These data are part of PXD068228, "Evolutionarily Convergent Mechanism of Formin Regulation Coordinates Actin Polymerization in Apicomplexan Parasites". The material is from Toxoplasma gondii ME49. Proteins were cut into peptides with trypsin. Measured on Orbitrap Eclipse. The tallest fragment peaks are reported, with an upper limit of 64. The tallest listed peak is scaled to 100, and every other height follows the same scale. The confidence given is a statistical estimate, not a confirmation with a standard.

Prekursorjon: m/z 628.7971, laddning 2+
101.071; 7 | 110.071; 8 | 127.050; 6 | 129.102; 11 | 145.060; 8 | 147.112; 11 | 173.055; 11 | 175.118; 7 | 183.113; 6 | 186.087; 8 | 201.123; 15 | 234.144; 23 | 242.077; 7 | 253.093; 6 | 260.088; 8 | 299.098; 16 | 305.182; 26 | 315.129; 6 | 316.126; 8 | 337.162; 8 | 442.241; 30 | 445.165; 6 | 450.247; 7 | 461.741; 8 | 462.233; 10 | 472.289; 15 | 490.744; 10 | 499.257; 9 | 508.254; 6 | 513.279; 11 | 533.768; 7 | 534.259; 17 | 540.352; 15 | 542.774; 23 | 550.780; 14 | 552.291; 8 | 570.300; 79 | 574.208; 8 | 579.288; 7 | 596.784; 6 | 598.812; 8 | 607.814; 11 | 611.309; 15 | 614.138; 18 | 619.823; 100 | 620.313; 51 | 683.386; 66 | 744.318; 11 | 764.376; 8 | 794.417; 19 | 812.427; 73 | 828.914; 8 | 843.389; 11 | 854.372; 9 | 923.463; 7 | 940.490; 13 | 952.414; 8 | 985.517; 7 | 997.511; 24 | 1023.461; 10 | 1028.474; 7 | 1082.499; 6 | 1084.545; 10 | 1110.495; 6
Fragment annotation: y1 = 147.11; y2 = 234.14; y3 = 305.18; y4 = 442.24; y5 = 513.28; y6 = 570.30; y7 = 683.39; y8 = 812.43; y9 = 940.49; y10 = 997.51; y10²⁺ = 499.26; y11 = 1084.55; y11²⁺ = 542.77; b2 = 173.06; b3 = 260.09; b5 = 445.17; b6 = 574.21; b8 = 744.32; b10 = 952.41; b11 = 1023.46; b12 = 1110.50; y1-H2O = 129.10; y6-H2O = 552.29; y8-H2O = 794.42; y9-NH3 = 923.46; y9-H2O²⁺ = 461.74; y9-NH3²⁺ = 462.23; y10-NH3²⁺ = 490.74; y11-H2O²⁺ = 533.77; y11-NH3²⁺ = 534.26; b3-H2O = 242.08; b4-H2O = 299.10; a2 = 145.06; internal GQ = 186.09; internal GQE = 315.13; internal GAHA = 337.16; Q immonium = 101.07; H immonium = 110.07
Peptide call: GDSGQELGAHASK
Assignment confidence: 0.99
Precursor error: +0.3 ppm
Bonds covered: 11 of 12
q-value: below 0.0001
Protein: Uncharacterized protein (TGME49_243460, S8FA25)
Protein positions: 1204-1216
Organism: Toxoplasma gondii
Neutral mass: 1255.580 Da
Order taken from the database: G1-D2